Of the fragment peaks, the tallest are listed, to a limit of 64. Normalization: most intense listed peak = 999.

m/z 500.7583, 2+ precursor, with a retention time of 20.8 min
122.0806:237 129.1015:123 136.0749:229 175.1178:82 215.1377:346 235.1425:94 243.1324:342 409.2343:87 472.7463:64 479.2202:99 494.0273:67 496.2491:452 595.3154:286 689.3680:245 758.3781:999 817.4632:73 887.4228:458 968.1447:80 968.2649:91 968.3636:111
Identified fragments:
175.1178 y1+
496.2491 y4+
595.3154 y5+
758.3781 y6+
887.4228 y7+
243.1324 b2+
479.2202 y4-NH3+
215.1377 a2+
136.0749 imm(Y)
Candidates:
* IEYVTGYR (confidence 0.99)
PTMs: none; Molecular formula: C46H69N11O14; Precursor mass error: -0.5 ppm; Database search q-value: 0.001; Protein's organism: Spironucleus salmonicida

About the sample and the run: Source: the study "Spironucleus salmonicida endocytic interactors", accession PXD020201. Derived from Spironucleus salmonicida. The protease used was trypsin. These spectra were measured on Orbitrap Fusion Lumos.